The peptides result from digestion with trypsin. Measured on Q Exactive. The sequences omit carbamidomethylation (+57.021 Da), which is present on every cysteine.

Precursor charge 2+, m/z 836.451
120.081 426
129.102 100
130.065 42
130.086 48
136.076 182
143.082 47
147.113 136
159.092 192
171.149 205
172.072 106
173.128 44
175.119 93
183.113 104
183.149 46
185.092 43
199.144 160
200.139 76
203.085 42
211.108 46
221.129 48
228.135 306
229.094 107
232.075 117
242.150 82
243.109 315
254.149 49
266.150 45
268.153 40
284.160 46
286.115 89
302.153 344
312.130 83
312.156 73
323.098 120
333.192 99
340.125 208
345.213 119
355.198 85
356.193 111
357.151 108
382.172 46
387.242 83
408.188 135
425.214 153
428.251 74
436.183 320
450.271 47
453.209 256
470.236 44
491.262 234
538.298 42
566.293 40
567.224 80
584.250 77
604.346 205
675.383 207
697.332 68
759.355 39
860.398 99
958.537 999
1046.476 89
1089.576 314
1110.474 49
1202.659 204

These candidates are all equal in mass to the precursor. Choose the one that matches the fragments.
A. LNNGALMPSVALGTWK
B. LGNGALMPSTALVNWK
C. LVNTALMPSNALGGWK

(A)
The b and y ion matches total 10 for A, 2 for B and 3 for C.

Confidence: 0.98
Annotated peaks: y1 at 147.113 | y2 at 333.192 | y4 at 491.262 | y5 at 604.346 | y6 at 675.383 | y9 at 958.537 | y10 at 1089.576 | y11 at 1202.659 | b2 at 228.135 | b5 at 470.236 | y1-H2O at 129.102 | y1-NH3 at 130.086 | b2-NH3 at 211.108 | b4-NH3 at 382.172 | b5-NH3 at 453.209 | b6-NH3 at 566.293 | b7-NH3 at 697.332 | a2 at 200.139 | NG internal at 172.072 | PS internal at 185.092 | NN internal at 229.094 | GAL internal at 242.150 | NGA internal at 243.109 | PSV-H2O internal at 266.150 | PSV internal at 284.160 | NNG internal at 286.115 | PSVA internal at 355.198 | NGAL internal at 356.193 | NNGA internal at 357.151 | imm. W at 159.092